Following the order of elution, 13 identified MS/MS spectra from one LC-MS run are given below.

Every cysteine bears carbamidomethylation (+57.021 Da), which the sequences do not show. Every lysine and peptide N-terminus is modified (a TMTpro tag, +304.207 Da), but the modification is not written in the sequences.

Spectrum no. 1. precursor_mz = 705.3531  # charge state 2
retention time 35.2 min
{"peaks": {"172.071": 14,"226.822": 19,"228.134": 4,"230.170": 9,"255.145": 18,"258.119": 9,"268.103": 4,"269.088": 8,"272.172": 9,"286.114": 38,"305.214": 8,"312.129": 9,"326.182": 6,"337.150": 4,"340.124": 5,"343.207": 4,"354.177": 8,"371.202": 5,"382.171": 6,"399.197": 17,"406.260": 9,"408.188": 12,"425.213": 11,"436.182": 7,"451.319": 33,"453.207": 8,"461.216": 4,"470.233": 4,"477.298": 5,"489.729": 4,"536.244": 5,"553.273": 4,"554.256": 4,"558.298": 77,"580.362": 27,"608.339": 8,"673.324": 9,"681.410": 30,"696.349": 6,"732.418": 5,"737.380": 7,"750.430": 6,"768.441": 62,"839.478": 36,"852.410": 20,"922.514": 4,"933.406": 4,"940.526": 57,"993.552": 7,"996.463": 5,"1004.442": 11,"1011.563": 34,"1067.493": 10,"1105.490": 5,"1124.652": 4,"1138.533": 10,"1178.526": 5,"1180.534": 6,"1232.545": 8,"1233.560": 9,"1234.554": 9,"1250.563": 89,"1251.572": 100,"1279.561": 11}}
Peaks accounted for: {"y_2": 272.172, "y_3": 343.207, "y_6": 558.298, "y_7": 673.324, "y_9": 933.406, "y_10": 1004.442, "b_1": 406.260, "b_2": 477.298, "b_3": 608.339, "b_4": 737.380, "b_5": 852.410, "b_7": 996.463, "b_8": 1067.493, "b_9": 1138.533, "y_2-NH3": 255.145, "y_3-NH3": 326.182, "precursor-H2O^2": 696.349, "intact tag": 305.214}
Putative peptide: TAMEDSGAAPR
Chance of being right: 99%
Backbone bonds with an ion: 8 of 10
Residues whose order the peaks leave open: S6-G7, P10-R11

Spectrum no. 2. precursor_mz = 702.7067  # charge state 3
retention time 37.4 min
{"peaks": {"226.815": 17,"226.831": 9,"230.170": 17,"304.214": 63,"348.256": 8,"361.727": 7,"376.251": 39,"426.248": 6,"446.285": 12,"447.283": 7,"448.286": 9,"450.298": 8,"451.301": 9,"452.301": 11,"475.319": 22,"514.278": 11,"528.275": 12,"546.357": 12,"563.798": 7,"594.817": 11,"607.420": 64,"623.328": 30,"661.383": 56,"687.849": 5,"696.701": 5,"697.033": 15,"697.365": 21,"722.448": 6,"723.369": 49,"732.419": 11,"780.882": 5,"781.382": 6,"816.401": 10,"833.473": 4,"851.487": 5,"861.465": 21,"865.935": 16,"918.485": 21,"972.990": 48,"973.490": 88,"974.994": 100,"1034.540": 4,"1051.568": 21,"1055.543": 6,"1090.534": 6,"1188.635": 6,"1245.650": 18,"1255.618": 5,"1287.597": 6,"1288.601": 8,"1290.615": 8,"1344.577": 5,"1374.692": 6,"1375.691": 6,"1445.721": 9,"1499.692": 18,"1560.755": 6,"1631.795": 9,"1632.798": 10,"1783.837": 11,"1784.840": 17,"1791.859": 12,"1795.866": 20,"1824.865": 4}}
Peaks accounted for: {"y_2": 607.420, "y_2^2": 304.214, "y_3": 722.448, "y_3^2": 361.727, "y_4": 851.487, "y_4^2": 426.248, "y_6": 1051.568, "y_7": 1188.635, "y_7^2": 594.817, "y_8": 1245.650, "y_8^2": 623.328, "y_9": 1374.692, "y_9^2": 687.849, "y_10": 1445.721, "y_10^2": 723.369, "y_11": 1560.755, "y_11^2": 780.882, "y_12": 1631.795, "y_12^2": 816.401, "y_13^2": 865.935, "b_1": 376.251, "b_2": 475.319, "b_3": 546.357, "b_4": 661.383, "b_5": 732.419, "b_6": 861.465, "b_7": 918.485, "b_8": 1055.543, "b_8^2": 528.275, "b_9^2": 563.798, "b_10": 1255.618, "b_12": 1499.692, "y_4-H2O": 833.473, "y_6-NH3": 1034.540, "a_1": 348.256, "precursor-H2O^3": 696.701, "precursor-NH3^3": 697.033, "precursor-NH3^3+i": 697.365, "y_11^2+i": 781.382, "y_9+i": 1375.691, "y_12+i": 1632.798}
Putative peptide: AVADAEGHAEEDKR
Chance of being right: 99%
Backbone bonds with an ion: 12 of 13
Residues whose order the peaks leave open: K13-R14

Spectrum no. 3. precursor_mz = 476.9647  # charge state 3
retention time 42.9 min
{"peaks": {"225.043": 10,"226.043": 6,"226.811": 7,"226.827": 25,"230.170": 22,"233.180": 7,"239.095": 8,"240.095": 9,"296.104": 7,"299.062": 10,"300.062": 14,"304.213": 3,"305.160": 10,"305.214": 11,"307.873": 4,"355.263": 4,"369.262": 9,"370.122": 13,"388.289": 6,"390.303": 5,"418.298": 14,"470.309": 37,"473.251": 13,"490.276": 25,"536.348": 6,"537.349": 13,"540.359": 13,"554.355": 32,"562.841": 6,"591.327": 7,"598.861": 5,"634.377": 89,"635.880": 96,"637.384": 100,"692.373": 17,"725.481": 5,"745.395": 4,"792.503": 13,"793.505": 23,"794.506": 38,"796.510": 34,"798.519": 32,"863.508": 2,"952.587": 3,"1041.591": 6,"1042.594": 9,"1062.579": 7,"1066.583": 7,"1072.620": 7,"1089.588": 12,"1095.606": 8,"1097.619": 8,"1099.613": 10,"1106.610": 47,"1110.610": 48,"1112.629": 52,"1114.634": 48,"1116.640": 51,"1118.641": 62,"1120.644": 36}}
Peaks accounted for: {"y_4": 490.276, "y_5": 591.327, "y_6": 692.373, "b_1^2": 369.262, "b_3^2": 470.309, "b_5^2": 554.355, "y_2-NH3": 305.160, "y_4-NH3": 473.251, "intact tag": 305.214}
Putative peptide: KTTPAFR
Chance of being right: 90%
Backbone bonds with an ion: 4 of 6
Residues whose order the peaks leave open: P4-A5, F6-R7

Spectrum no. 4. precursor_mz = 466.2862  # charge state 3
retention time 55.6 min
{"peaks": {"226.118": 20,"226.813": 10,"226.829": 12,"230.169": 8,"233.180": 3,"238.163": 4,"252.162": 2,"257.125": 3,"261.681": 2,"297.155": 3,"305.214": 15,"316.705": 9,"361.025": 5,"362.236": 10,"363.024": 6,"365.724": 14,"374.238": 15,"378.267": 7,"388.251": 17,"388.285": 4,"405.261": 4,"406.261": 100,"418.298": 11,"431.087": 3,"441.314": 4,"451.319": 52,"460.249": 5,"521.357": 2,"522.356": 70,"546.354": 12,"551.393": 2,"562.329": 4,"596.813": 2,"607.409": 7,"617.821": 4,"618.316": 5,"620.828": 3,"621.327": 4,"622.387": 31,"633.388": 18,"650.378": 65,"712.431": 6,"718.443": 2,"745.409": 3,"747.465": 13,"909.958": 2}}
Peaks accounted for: {"y_1": 451.319, "y_2": 522.356, "y_2^2": 261.681, "y_4": 747.465, "y_4^2": 374.238, "b_1": 406.261, "b_3": 650.378, "y_3-NH3": 633.388, "y_4-NH3^2": 365.724, "a_1": 378.267, "a_3": 622.387, "internal PQ": 226.118, "internal PQA": 297.155, "intact tag": 305.214}
Putative peptide: TPFPQAK
Chance of being right: 85%
Backbone bonds with an ion: 4 of 6
Residues whose order the peaks leave open: P2-F3, P4-Q5

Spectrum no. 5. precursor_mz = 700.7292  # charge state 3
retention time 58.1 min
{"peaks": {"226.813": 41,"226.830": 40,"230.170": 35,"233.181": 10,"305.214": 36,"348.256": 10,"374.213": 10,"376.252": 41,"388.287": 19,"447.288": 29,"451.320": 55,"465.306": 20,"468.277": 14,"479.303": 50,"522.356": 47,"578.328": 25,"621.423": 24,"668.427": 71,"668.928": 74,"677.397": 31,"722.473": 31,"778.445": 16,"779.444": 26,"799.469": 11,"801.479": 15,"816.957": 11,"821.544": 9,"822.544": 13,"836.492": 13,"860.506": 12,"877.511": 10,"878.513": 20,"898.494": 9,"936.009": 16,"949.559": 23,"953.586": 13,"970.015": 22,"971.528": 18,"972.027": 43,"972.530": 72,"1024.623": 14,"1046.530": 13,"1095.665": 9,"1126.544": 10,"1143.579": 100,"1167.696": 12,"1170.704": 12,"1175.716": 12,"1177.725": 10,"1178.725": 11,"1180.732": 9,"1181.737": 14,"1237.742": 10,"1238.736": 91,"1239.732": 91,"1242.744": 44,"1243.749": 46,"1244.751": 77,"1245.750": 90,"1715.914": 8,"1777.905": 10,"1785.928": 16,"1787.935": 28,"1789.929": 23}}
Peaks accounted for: {"y_3": 374.213, "y_9": 1046.530, "y_10": 1143.579, "y_12^2": 816.957, "b_1": 468.277, "b_3^2": 479.303, "b_7^2": 677.397, "b_9^2": 799.469, "y_10-NH3": 1126.544, "y_11-H2O^2": 779.444, "intact tag": 305.214}
Putative peptide: YGKPPTTLMEQAR
Chance of being right: 90%
Backbone bonds with an ion: 6 of 12
Residues whose order the peaks leave open: G2-K3, P5-T7, L8-M9, Q11-R13
Probably mixed in: AAMVTVAK, 2+, precursor 699.93. Ions: b_2 447.288, y_1 451.320, y_2 522.356, b_3 578.328, y_3 621.423, y_4 722.473, b_5 778.445, y_5 821.544, b_6 877.511

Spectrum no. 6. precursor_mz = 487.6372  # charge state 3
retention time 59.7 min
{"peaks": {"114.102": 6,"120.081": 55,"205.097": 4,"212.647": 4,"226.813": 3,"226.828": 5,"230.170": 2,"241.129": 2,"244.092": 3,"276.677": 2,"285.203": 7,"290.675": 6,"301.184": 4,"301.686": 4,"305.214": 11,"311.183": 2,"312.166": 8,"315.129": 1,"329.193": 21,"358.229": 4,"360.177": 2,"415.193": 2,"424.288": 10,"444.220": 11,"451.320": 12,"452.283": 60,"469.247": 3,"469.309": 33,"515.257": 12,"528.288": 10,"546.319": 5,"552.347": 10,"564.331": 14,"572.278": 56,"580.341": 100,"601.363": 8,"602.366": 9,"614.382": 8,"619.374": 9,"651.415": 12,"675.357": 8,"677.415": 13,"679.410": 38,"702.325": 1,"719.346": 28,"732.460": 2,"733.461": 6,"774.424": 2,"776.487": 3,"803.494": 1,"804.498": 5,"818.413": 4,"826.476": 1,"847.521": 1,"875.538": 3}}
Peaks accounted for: {"y_1": 451.320, "y_2": 614.382, "b_3": 564.331, "b_4": 677.415, "b_5": 776.487, "b_6": 847.521, "b_3-H2O": 546.319, "intact tag": 305.214}
Putative peptide: GTTLVAYK
Chance of being right: 90%
Backbone bonds with an ion: 5 of 7
Residues whose order the peaks leave open: G1-T3

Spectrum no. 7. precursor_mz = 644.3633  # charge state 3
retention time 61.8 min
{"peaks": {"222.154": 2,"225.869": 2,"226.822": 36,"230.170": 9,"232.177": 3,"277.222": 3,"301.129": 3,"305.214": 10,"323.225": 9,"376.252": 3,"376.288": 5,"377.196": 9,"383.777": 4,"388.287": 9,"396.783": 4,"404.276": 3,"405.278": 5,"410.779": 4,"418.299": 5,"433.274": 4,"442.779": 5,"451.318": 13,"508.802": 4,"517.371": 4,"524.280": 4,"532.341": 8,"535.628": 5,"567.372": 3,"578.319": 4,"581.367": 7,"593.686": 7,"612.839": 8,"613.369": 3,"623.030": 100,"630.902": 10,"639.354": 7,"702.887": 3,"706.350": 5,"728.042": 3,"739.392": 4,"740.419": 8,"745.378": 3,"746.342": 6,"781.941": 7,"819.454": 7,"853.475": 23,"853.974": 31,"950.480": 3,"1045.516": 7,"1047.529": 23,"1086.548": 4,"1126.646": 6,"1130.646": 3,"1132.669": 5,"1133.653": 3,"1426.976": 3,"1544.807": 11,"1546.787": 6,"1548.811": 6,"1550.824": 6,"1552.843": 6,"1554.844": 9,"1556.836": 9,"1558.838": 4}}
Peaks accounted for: {"y_3": 377.196, "y_6": 706.350, "y_8": 950.480, "y_9": 1047.529, "y_10^2": 740.419, "b_2^2": 442.779, "b_5^2": 613.369, "precursor-CH4SO^3": 623.030, "intact tag": 305.214}
Putative peptide: M[+15.9949]KPMIVTEMAR
Chance of being right: 90%
Backbone bonds with an ion: 5 of 10
Residues whose order the peaks leave open: M4-I5, V6-E8, M9-R11

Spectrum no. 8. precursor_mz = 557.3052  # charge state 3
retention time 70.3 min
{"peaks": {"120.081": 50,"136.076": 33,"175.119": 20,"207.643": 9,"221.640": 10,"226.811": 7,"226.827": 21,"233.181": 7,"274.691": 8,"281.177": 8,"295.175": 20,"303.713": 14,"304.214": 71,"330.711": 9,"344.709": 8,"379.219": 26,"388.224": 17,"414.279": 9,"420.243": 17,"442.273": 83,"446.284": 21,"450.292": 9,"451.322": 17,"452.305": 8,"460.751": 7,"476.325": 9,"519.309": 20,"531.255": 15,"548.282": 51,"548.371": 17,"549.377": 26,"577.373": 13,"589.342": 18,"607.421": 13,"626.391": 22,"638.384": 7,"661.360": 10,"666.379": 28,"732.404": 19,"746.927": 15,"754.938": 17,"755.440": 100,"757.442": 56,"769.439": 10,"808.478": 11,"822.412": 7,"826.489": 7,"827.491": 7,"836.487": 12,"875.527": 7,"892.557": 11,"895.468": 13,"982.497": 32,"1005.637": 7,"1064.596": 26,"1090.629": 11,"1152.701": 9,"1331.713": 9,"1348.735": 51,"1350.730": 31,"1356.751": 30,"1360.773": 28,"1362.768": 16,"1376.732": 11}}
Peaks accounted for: {"y_1": 175.119, "y_4": 548.282, "y_5": 661.360, "y_6": 732.404, "y_7": 895.468, "y_8": 982.497, "b_1": 442.273, "b_1^2": 221.640, "b_2": 589.342, "b_2^2": 295.175, "b_3^2": 344.709, "b_4^2": 388.224, "y_4-NH3": 531.255, "b_4-H2O^2": 379.219, "b_5-H2O^2": 460.751, "b_9-H2O": 1348.735, "a_1": 414.279, "immonium F": 120.081, "immonium Y": 136.076}
Putative peptide: HFVSYAIPFER
Chance of being right: 99%
Backbone bonds with an ion: 8 of 10
Residues whose order the peaks leave open: P8-E10
Probably mixed in: DVFLGLDKR, 3+, precursor 557.67. Ions: b_2 519.309, y_2 607.421, b_3 666.379, b_5 836.487, y_5 892.557, y_6 1005.637, b_7 1064.596, y_7 1152.701

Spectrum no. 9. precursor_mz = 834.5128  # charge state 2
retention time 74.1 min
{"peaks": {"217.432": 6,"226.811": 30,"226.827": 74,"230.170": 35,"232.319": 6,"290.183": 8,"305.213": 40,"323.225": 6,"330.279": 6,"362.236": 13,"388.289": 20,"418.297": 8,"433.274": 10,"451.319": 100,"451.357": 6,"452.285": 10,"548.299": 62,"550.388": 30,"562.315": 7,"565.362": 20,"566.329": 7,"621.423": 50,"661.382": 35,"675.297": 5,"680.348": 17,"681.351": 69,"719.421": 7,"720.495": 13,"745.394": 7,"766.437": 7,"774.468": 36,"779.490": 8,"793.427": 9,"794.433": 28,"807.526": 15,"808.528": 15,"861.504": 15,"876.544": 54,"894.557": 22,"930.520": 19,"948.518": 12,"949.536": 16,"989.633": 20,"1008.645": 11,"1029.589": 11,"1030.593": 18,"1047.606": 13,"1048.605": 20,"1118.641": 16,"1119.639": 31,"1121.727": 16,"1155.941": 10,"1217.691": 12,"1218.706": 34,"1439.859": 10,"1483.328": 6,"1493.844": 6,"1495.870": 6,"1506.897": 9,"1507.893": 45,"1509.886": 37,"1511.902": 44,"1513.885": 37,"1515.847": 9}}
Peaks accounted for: {"y_1": 451.319, "y_2": 550.388, "y_3": 621.423, "y_4": 720.495, "y_5": 807.526, "y_6": 894.557, "b_1": 362.236, "b_2": 433.274, "b_3": 548.299, "b_4": 661.382, "b_5": 774.468, "b_6": 861.504, "b_8": 1047.606, "b_9": 1118.641, "y_6-H2O": 876.544, "y_7-H2O": 989.633, "b_7-H2O": 930.520, "b_8-H2O": 1029.589, "intact tag": 305.213, "y_5+i": 808.528}
Putative peptide: GADILSSVAVK
Chance of being right: 99%
Backbone bonds with an ion: 10 of 10
Residues whose order the peaks leave open: none
Probably mixed in: FNDLPTLNK, 2+, precursor 835.49. Ions: y_2 565.362, b_2 566.329, b_3 681.351, y_4 779.490, b_4 794.433, y_8 1218.706

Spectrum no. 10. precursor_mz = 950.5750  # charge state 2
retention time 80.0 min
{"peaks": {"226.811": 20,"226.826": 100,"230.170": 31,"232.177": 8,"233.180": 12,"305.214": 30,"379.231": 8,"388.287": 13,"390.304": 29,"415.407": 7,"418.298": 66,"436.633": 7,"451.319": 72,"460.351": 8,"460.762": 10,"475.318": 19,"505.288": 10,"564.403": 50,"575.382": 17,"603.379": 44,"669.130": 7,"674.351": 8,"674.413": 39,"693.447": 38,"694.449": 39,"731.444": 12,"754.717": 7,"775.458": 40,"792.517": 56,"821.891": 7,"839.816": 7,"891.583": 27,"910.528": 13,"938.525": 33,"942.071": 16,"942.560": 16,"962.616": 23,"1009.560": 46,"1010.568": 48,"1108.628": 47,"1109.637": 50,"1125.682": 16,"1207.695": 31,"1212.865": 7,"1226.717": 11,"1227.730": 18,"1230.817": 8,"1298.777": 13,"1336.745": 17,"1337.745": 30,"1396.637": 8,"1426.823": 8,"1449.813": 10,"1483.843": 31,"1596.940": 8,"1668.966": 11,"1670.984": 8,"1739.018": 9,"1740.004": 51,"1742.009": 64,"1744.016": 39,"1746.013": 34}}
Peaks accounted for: {"y_1": 451.319, "y_2": 564.403, "y_3": 693.447, "y_4": 792.517, "y_5": 891.583, "y_6": 962.616, "y_7": 1125.682, "y_8": 1226.717, "b_1": 418.298, "b_2": 475.318, "b_3": 603.379, "b_4": 674.413, "b_5": 775.458, "b_6": 938.525, "b_7": 1009.560, "b_8": 1108.628, "b_9": 1207.695, "b_10": 1336.745, "b_11": 1449.813, "a_1": 390.304, "a_3": 575.382, "a_6": 910.528, "precursor-NH3^2": 942.071, "intact tag": 305.214, "b_7+i": 1010.568, "b_8+i": 1109.637}
Putative peptide: LGQATYAVVELK
Chance of being right: 99%
Backbone bonds with an ion: 11 of 11
Residues whose order the peaks leave open: none

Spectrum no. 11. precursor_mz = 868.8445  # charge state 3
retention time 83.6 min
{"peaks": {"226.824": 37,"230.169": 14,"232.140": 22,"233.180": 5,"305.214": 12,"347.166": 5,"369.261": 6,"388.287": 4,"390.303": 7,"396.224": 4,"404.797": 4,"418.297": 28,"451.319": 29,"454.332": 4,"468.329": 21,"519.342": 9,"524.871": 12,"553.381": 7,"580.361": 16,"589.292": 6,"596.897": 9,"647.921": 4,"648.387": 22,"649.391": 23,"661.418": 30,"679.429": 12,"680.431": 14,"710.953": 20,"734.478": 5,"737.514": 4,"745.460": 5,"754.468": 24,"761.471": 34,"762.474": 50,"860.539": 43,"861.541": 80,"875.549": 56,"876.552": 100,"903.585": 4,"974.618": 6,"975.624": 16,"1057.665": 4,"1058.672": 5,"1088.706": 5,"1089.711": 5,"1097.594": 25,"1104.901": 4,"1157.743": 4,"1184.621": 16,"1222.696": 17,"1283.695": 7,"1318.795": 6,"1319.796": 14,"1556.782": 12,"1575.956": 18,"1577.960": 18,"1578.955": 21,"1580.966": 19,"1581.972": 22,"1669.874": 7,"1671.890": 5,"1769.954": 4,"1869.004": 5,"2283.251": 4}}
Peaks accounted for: {"y_2": 232.140, "y_3": 347.166, "y_5": 589.292, "y_10": 1097.594, "y_11": 1184.621, "y_12": 1283.695, "y_15": 1556.782, "y_16": 1669.874, "b_1": 737.514, "b_1^2": 369.261, "b_3^2": 468.329, "b_4^2": 524.871, "b_5^2": 553.381, "b_6^2": 596.897, "b_7^2": 661.418, "b_8^2": 710.953, "b_9^2": 754.468, "b_9-H2O^2": 745.460, "internal PIAN": 396.224, "intact tag": 305.214}
Putative peptide: KVVLGSEVSPIANIIEDGR
Chance of being right: 99%
Backbone bonds with an ion: 11 of 18
Residues whose order the peaks leave open: P10-I14, I15-E16, G18-R19

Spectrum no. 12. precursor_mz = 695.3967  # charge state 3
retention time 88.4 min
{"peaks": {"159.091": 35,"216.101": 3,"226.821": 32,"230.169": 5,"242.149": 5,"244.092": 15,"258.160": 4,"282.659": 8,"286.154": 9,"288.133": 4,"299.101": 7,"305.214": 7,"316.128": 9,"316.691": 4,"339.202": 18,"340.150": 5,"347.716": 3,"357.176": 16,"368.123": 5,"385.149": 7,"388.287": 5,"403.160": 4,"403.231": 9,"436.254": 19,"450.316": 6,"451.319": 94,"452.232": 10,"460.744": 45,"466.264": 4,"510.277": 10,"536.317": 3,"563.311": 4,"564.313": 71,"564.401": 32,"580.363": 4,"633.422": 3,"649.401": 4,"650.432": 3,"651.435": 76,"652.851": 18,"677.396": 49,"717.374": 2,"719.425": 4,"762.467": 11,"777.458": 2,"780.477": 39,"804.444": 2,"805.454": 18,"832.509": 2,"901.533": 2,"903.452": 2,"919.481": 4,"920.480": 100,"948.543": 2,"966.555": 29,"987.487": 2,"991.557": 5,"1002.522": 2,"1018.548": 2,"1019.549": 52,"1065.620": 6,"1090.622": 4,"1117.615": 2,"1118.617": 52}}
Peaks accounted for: {"y_1": 451.319, "y_2": 564.401, "y_3": 651.435, "y_4": 780.477, "y_5": 966.555, "y_6": 1065.620, "b_1": 436.254, "b_2": 564.313, "b_3": 677.396, "b_4": 805.454, "b_5": 920.480, "b_6": 1019.549, "b_7": 1118.617, "y_3-H2O": 633.422, "y_4-H2O": 762.467, "y_5-H2O": 948.543, "b_5-NH3": 903.452, "b_6-NH3": 1002.522, "a_2": 536.317, "a_3": 649.401, "a_4": 777.458, "a_6": 991.557, "a_7": 1090.622, "internal QL": 242.149, "internal QD": 244.092, "internal VW-CO": 258.160, "internal VW": 286.154, "internal WE-CO": 288.133, "internal WE": 316.128, "internal LQD": 357.176, "internal WES-H2O": 385.149, "internal WES": 403.160, "immonium W": 159.091, "intact tag": 305.214}
Putative peptide: MQLQDVVWESLK
Chance of being right: 99%
Backbone bonds with an ion: 11 of 11
Residues whose order the peaks leave open: none

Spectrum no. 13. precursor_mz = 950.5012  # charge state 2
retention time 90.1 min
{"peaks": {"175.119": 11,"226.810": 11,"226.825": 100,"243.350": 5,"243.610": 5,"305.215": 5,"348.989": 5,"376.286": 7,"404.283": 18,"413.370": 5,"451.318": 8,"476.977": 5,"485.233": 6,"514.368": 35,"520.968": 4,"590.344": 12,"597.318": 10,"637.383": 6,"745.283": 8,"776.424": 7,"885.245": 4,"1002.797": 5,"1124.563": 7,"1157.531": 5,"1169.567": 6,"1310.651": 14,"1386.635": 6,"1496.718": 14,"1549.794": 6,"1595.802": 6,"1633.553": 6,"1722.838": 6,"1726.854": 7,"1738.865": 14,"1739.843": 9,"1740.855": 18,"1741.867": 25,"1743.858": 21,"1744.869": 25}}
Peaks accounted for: {"y_1": 175.119, "y_4": 514.368, "y_9": 1124.563, "y_10": 1310.651, "y_12": 1496.718, "b_1": 404.283, "b_3": 590.344, "b_4": 776.424, "b_9": 1386.635, "a_1": 376.286, "intact tag": 305.215}
Putative peptide: VGEWYNSMDLLLR
Chance of being right: 90%
Backbone bonds with an ion: 5 of 12
Residues whose order the peaks leave open: G2-E3, Y5-D9

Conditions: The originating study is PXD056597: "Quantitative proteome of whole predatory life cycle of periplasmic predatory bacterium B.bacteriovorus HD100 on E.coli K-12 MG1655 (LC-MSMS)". The sample was taken from Bdellovibrio bacteriovorus HD100. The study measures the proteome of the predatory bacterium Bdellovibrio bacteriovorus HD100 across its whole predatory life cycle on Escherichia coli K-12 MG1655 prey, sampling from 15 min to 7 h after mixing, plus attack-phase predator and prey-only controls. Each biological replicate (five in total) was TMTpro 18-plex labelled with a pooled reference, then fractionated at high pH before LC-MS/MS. Conditions of this sample: strain: HD100 and K-12 MG1655; material: cell pellet; genotype: wild type; medium: Ca/HEPES buffer. Proteolysis: trypsin. Analysis was carried out on Orbitrap Fusion Lumos.